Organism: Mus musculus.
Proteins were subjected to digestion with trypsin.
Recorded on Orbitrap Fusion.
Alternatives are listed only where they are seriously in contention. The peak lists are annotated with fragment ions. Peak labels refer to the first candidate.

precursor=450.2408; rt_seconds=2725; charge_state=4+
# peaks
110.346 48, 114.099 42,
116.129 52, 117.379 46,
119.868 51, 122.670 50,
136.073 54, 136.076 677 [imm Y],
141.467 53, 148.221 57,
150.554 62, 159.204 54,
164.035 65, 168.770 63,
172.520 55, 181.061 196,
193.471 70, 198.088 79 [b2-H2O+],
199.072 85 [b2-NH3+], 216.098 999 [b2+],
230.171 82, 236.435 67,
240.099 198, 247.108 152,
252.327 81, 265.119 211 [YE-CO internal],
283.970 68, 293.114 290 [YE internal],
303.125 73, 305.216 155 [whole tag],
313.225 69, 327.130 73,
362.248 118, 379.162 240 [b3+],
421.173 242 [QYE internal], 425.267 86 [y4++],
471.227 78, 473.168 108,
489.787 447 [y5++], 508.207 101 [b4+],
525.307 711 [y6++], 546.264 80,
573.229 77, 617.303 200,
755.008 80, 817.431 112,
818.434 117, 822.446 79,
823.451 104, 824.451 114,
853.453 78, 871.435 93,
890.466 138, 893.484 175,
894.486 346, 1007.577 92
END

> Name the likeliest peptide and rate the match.
SQYEQLAEQNRK[+304.2071]
Conf.: 99%

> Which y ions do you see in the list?
y4, y5 and y6.

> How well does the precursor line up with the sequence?
The deviation from the calculated m/z of 450.2408 is 0.0 ppm.

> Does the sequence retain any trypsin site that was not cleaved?
1, namely after R11.

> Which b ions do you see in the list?
b2, b3 and b4.